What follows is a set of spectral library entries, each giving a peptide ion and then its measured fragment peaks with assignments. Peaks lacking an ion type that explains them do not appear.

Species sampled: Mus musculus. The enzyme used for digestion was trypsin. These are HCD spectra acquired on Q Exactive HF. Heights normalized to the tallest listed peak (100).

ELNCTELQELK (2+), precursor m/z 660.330
[101.071,22] [immonium Q]  [102.055,26] [a1]  [129.103,62] [y1-H2O]
[130.087,38] [y1-NH3]  [147.113,88] [y1]  [215.139,100] [a2]
[225.123,24] [b2-H2O]  [243.133,21] [b2]  [260.197,20] [y2]
[339.167,35] [b3-H2O]  [371.191,10] [internal ELQ]  [371.232,11] [y3-H2O]
[389.241,14] [y3]  [442.179,10] [b4-H2O]  [517.304,16] [y4]
[630.385,34] [y5]  [759.427,33] [y6]  [860.477,46] [y7]
[963.481,42] [y8]  [964.483,51] [y8 iso1]  [1060.496,14] [y9-NH3]
[1077.527,52] [y9]
Certainty: 99%

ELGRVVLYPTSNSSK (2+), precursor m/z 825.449
[129.102,24] [y1-H2O]  [130.086,20] [y1-NH3]  [136.076,9] [immonium Y]
[147.113,32] [y1]  [216.135,6] [y2-H2O]  [234.144,26] [y2]
[277.154,7] [internal LY]  [321.176,20] [y3]  [435.221,9] [y4]
[456.256,6] [b4]  [522.253,11] [y5]  [623.301,3] [y6]
[654.395,14] [b6]  [702.343,4] [y7-H2O]  [703.334,9] [y7-NH3]
[720.354,70] [y7]  [760.932,14] [y14++]  [767.478,30] [b7]
[816.443,64] [parent-H2O++]  [883.415,20] [y8]  [902.546,15] [a8]
[930.542,100] [b8]  [996.507,13] [y9]  [1095.563,3] [y10]
[1128.635,13] [b10]  [1194.623,7] [y11]  [1215.672,8] [b11]
[1329.723,13] [b12]  [1388.751,4] [a13]  [1416.747,10] [b13]
[1503.778,10] [b14]
Certainty: 99%

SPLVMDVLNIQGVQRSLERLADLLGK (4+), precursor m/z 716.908
[102.055,4] [immonium E]  [104.053,8] [immonium M]  [129.102,19] [y1-H2O]
[130.087,10] [y1-NH3]  [147.113,19] [y1]  [157.097,47] [a2]
[183.149,17] [internal PL-CO]  [185.092,50] [b2]  [185.165,25] [internal LV-CO]
[186.124,7] [y2-H2O]  [187.108,9] [y2-NH3]  [203.121,13] [internal VM-CO]
[204.134,32] [y2]  [211.144,20] [internal PL]  [213.160,15] [internal LV]
[215.102,4] [internal DV]  [231.116,5] [internal VM]  [247.075,16] [internal MD]
[280.166,11] [b3-H2O]  [298.176,80] [b3]  [310.212,9] [internal PLV]
[317.219,6] [y3]  [346.143,27] [internal VMD]  [369.250,19] [a4]
[379.234,4] [b4-H2O]  [397.245,26] [b4]  [430.302,17] [y4]
[445.212,4] [internal VMDV]  [459.227,6] [internal LVMD]  [528.287,4] [b5]
[670.720,7] [y18+++]  [695.152,12] [y25++++]  [695.402,15] [y25++++ iso1]
[695.651,15] [y25++++ iso2]  [708.418,23] [y19+++]  [741.441,23] [y20+++]
[779.782,41] [y21+++]  [823.462,100] [y22+++]  [827.983,11] [y15++]
[856.488,48] [y23+++]  [883.502,6] [y16-NH3++]  [892.015,17] [y16++]
[894.184,13] [y24+++]  [948.564,11] [y17++]  [997.066,7] [y18-NH3++]
[1005.578,36] [y18++]  [1053.609,6] [y19-NH3++]  [1062.120,32] [y19++]
[1111.658,12] [y20++]  [1160.667,5] [y21-NH3++]  [1169.176,29] [y21++]
[1234.692,15] [y22++]
Certainty: 99%

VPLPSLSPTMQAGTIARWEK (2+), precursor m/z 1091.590
[129.103,1] [y1-H2O]  [147.113,1] [y1]  [169.134,9] [a2]
[183.150,4] [internal PL-CO]  [185.092,2] [internal PS]  [197.129,25] [b2]
[211.144,5] [internal PL]  [280.167,5] [internal LPS-H2O]  [292.203,1] [b3-H2O]
[298.177,4] [internal LPS]  [310.213,8] [b3]  [385.208,7] [internal PSLS]
[407.269,2] [b4]  [462.236,2] [y3]  [494.302,4] [b5]
[508.316,1] [internal PLPSL]  [579.390,5] [a6]  [589.375,2] [b6-H2O]
[595.349,2] [internal PLPSLS]  [607.382,5] [b6]  [618.333,1] [y4]
[676.407,5] [b7-H2O]  [689.374,4] [y5]  [694.412,7] [b7]
[744.889,8] [y13++]  [788.409,7] [y14++]  [844.945,3] [y15++]
[888.458,5] [y16++]  [927.984,7] [y17-H2O++]  [928.475,11] [y17-NH3++]
[936.988,100] [y17++]  [960.536,7] [y8]  [985.028,1] [y18-NH3++]
[993.531,15] [y18++]  [1018.540,5] [b19++]  [1031.566,6] [y9]
[1033.536,1] [y19-NH3++]  [1042.057,26] [y19++]  [1082.579,12] [parent-H2O++]
[1159.612,5] [y10]  [1290.669,1] [y11]  [1291.669,1] [y11 iso1]
[1391.700,2] [y12]  [1488.766,43] [y13]  [1575.797,26] [y14]
[1688.888,4] [y15]  [1775.908,4] [y16]  [1872.970,17] [y17]
[1986.060,5] [y18]
Certainty: 99%

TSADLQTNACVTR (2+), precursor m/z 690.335
[101.072,13] [immonium Q]  [159.077,3] [internal SA]  [161.092,21] [a2]
[171.077,25] [b2-H2O]  [175.119,8] [y1]  [187.071,3] [internal AD]
[189.087,31] [b2]  [201.124,8] [internal VT]  [229.118,3] [internal DL]
[242.114,23] [b3-H2O]  [242.151,6] [internal LQ]  [260.124,5] [b3]
[274.103,17] [internal SAD]  [276.166,9] [y2]  [300.156,3] [internal ADL]
[357.141,7] [b4-H2O]  [375.151,38] [b4]  [375.235,2] [y3]
[460.241,10] [a5]  [470.225,10] [b5-H2O]  [478.247,12] [y4]
[488.240,10] [b5]  [549.280,12] [y5]  [598.287,3] [b6-H2O]
[599.263,3] [b6-NH3]  [616.292,3] [b6]  [663.326,32] [y6]
[681.815,27] [parent-NH3++]  [764.373,100] [y7]  [874.423,11] [y8-H2O]
[875.411,19] [y8-NH3]  [892.431,100] [y8]  [988.492,2] [y9-NH3]
[1005.515,33] [y9]  [1102.525,2] [y10-H2O]  [1103.516,3] [y10-NH3]
[1120.550,38] [y10]  [1191.576,20] [y11]
Certainty: 99%